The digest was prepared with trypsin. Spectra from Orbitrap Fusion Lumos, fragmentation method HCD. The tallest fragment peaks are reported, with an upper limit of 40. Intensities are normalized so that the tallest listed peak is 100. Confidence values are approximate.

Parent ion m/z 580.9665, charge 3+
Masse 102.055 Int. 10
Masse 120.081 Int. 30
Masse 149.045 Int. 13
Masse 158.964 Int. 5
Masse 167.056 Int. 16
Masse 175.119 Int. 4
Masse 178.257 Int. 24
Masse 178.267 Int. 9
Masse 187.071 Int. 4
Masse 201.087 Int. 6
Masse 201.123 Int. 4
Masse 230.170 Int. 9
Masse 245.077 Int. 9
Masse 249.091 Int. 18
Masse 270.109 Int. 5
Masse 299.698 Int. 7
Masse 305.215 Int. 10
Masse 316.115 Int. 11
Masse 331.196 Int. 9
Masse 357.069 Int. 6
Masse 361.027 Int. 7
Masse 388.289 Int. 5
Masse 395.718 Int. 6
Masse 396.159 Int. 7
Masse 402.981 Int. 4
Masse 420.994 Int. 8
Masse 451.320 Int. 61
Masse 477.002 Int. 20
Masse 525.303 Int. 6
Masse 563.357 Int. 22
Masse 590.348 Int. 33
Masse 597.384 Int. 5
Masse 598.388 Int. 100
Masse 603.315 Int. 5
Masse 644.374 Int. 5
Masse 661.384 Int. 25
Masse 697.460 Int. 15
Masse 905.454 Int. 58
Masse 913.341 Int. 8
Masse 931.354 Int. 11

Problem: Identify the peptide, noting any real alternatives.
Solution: M[+15.9949]TFFSDGELVFK[+304.2071]
Confidence in the match: high

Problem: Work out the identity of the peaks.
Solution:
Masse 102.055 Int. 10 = immonium E
Masse 120.081 Int. 30 = immonium F
Masse 149.045 Int. 13 = unknown
Masse 158.964 Int. 5 = unknown
Masse 167.056 Int. 16 = unknown
Masse 175.119 Int. 4 = unknown
Masse 178.257 Int. 24 = unknown
Masse 178.267 Int. 9 = unknown
Masse 187.071 Int. 4 = internal GE
Masse 201.087 Int. 6 = unknown
Masse 201.123 Int. 4 = unknown
Masse 230.170 Int. 9 = unknown
Masse 245.077 Int. 9 = unknown
Masse 249.091 Int. 18 = b2
Masse 270.109 Int. 5 = unknown
Masse 299.698 Int. 7 = y2^2
Masse 305.215 Int. 10 = tag ion
Masse 316.115 Int. 11 = unknown
Masse 331.196 Int. 9 = unknown
Masse 357.069 Int. 6 = unknown
Masse 361.027 Int. 7 = unknown
Masse 388.289 Int. 5 = unknown
Masse 395.718 Int. 6 = unknown
Masse 396.159 Int. 7 = b3
Masse 402.981 Int. 4 = unknown
Masse 420.994 Int. 8 = unknown
Masse 451.320 Int. 61 = y1
Masse 477.002 Int. 20 = unknown
Masse 525.303 Int. 6 = unknown
Masse 563.357 Int. 22 = unknown
Masse 590.348 Int. 33 = unknown
Masse 597.384 Int. 5 = unknown
Masse 598.388 Int. 100 = y2
Masse 603.315 Int. 5 = unknown
Masse 644.374 Int. 5 = unknown
Masse 661.384 Int. 25 = unknown
Masse 697.460 Int. 15 = y3
Masse 905.454 Int. 58 = unknown
Masse 913.341 Int. 8 = b8-H2O
Masse 931.354 Int. 11 = b8